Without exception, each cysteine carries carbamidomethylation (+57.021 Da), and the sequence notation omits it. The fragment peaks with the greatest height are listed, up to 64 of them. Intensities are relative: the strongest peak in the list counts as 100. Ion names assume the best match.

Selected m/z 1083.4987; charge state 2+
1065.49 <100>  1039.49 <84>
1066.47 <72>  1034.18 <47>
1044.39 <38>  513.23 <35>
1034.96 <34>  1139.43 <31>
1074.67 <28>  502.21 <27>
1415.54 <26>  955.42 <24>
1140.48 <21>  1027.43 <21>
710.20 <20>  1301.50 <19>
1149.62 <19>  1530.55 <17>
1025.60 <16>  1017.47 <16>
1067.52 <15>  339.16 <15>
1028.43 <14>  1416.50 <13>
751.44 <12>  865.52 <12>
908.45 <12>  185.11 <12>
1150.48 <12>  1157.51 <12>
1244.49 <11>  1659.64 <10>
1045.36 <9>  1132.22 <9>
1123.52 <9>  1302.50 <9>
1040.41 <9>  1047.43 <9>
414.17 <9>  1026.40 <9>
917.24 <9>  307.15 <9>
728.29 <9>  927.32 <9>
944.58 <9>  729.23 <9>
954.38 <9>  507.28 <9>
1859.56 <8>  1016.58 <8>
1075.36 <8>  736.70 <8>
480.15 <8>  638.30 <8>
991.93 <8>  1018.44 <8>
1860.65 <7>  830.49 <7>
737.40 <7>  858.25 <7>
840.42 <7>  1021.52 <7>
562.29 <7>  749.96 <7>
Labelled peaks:
| m/z | ion |
|---|---|
| 185.11 | y_1 |
| 339.16 | y_3 |
| 513.23 | y_5 |
| 858.25 | y_8 |
| 1044.39 | y_10 |
| 1157.51 | y_11 |
| 1244.49 | y_12 |
| 1301.50 | y_13 |
| 1415.54 | y_14 |
| 1530.55 | y_15 |
| 1659.64 | y_16 |
| 830.49 | y_16^2 |
| 307.15 | b_3 |
| 507.28 | b_5 |
| 751.44 | b_7 |
| 865.52 | b_8 |
| 991.93 | b_20^2 |
| 840.42 | y_8-18 |
| 1027.43 | y_10-17 |
| 1139.43 | y_11-18 |
| 1074.67 | p-18^2 |
| 1028.43 | y_10-17 iso1 |
| 1045.36 | y_10 iso1 |
| 1302.50 | y_13 iso1 |
| 1416.50 | y_14 iso1 |
Candidates: {"K(+8)AVAEEDNGSIGEETDSSPGR(+10)": "very high, 99%"}
Modifications: a heavy SILAC label on K1 and a heavy SILAC label on R21; Formula: C73[13C]12H138N20[15N]6O39; Precursor mass error: -0.5 ppm; Matched intensity: 35%; Backbone bonds with an ion: 12 of 20; Protein match: Stromal interaction molecule 1 (STIM1, Q13586); Residues the ladder does not order: K1-V3, A4-E5, G12-E13, E14-D16, P19-G20

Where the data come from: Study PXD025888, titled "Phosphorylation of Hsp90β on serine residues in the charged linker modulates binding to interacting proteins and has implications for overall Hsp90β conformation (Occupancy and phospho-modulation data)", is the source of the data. The sample was obtained from Homo sapiens. Mass spectrometer used: Orbitrap Fusion. Fragment m/z values are accurate only to about 0.5.